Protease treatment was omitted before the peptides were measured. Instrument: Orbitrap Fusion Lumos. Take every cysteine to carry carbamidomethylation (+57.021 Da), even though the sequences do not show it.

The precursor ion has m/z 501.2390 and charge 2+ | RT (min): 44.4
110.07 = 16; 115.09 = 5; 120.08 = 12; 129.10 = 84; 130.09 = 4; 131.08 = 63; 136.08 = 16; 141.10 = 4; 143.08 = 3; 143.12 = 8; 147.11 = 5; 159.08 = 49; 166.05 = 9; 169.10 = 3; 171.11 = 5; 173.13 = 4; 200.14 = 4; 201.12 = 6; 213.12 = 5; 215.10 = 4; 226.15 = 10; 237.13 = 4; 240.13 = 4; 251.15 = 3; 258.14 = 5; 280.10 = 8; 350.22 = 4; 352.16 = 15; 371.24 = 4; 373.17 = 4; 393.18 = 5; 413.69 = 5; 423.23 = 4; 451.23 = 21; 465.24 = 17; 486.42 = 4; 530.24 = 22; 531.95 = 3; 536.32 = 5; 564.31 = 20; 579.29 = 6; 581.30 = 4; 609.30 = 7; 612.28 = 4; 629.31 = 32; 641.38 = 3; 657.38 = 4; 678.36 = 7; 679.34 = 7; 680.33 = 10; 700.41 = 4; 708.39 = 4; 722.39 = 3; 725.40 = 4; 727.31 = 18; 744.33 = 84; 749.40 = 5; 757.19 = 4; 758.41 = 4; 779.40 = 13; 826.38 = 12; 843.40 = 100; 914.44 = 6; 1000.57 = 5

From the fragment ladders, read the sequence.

Charge 2+ and m/z 501.2390 put the neutral mass of the precursor at 1000.463 Da.

y series (read from the C-terminus; start 19.018, water plus a proton):
y1 166.05: +147.03 = M(+15.99)
y2 280.10: +114.05 = N
y3 393.18: +113.08 = L/I
y4 530.24: +137.06 = H
y5 629.31: +99.07 = V
y6 744.33: +115.02 = D
y7 843.40: +99.07 = V
y8 914.44: +71.04 = A
Step from the final y ion to the whole peptide (MH+): 87.03 = S

b series from the N-terminal end, starting value H+ (1.007):
b2 159.08: +158.07 = perhaps A + S, or G + T (order unknown)
b3 258.14: +99.06 = V
b4 373.17: +115.03 = D
b6 609.30: +236.13 = perhaps H + V (order unknown)
b7 722.39: +113.09 = L/I
From the last b ion to the whole peptide (MH+, less water): 261.07 = perhaps C(+57.02) + T, or M(+15.99) + N (order unknown)

This spectrum was matched to SAVDVHINM[Oxidation], which has a computed mass of 1000.465 Da. Telling L from I takes more than these masses.

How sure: 99%
Peak assignments: 843.40 y7, 744.33 y6, 131.08 a2, 159.08 b2, 629.31 y5, 530.24 y4, 451.23 internal-VDVH, 727.31 y6-17, 465.24 internal-DVHI, 110.07 immonium H, 352.16 internal-DVH, 779.40 y7-64, 826.38 y7-17, 680.33 y6-64, 166.05 y1, 280.10 y2, 143.12 internal-AV-28, 609.30 b6, 914.44 y8, 258.14 b3, 413.69 y7-17(2+), 393.18 y3, 171.11 internal-AV, 350.22 internal-VHI, 215.10 internal-VD, 240.13 b3-18, 373.17 b4, 581.30 a6, 237.13 internal-VH, 612.28 y5-17, 722.39 b7, 251.15 internal-HI